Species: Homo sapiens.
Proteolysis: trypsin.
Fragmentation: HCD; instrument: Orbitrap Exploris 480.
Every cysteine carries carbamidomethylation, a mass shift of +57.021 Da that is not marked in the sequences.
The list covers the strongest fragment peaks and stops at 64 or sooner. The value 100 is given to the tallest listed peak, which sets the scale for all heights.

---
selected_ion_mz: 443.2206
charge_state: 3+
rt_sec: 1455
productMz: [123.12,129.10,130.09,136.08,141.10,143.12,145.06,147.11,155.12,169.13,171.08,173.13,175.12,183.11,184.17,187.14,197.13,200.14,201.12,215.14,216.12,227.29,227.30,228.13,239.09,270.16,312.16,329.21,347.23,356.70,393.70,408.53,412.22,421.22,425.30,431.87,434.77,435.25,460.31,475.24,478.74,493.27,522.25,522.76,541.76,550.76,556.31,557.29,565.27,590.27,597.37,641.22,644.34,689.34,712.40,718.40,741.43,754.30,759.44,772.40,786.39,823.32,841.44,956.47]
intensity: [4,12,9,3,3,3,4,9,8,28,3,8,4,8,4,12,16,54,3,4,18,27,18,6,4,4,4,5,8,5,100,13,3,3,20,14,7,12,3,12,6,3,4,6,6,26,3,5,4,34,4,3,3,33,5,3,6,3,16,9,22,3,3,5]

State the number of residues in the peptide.
It has 12 residues.

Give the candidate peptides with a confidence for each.
NIGSDEDHLSLK
Reliability: 99%

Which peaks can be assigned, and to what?
129.10 (y1-H2O), 130.09 (y1-NH3), 147.11 (y1), 200.14 (a2), 228.13 (b2), 347.23 (y3), 356.70 (y6^2), 412.22 (y7-H2O^2), 421.22 (y7^2), 460.31 (y4), 478.74 (y8^2), 522.25 (y9^2), 541.76 (y10-H2O^2), 550.76 (y10^2), 597.37 (y5), 712.40 (y6), 841.44 (y7), 956.47 (y8)

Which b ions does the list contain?
b2.

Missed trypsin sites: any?
Count: 0.